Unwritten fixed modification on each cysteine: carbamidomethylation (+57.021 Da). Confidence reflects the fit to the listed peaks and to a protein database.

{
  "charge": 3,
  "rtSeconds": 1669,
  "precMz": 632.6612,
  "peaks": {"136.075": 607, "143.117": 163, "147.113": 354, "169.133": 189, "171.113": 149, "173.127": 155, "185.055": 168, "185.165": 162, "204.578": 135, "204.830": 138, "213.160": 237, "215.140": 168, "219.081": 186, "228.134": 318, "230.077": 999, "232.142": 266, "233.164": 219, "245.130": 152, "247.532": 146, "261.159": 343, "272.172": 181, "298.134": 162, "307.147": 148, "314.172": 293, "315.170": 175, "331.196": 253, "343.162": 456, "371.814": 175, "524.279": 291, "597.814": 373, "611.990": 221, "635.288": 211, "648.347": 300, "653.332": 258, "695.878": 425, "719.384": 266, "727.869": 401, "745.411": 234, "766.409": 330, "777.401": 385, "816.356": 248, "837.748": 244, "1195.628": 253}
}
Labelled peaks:
mz,ion
147.113,y1 +K
331.196,y3 +PS
597.814,y11^2
727.869,y13^2 +M(+15.99)I
777.401,y14^2 +V
230.077,b2 +DN
343.162,b3 +I
314.172,y3-NH3
695.878,y13-CH4SO^2
745.411,y14-CH4SO^2
315.170,a3
Candidate peptides:
#1 DNIVM(+15.99)IASDHTRPVPSK (0.90)
Mods: oxidation on M5; Molecular formula: C80H134N24O27S; Intensity explained: 38%; Bonds covered: 6 of 16; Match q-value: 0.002; From protein: Uncharacterized protein (ANACAC_01344, B0MCQ2); Residues: 64-80; Neutral mass: 1894.962 Da

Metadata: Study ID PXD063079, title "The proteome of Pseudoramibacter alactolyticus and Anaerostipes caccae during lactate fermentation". The study's record names Anaerostipes caccae and Pseudoramibacter alactolyticus. Recorded for this sample: material: cells; time: mid-exponential phase. The protease here was trypsin. Recorded with HCD fragmentation (instrument: Q Exactive).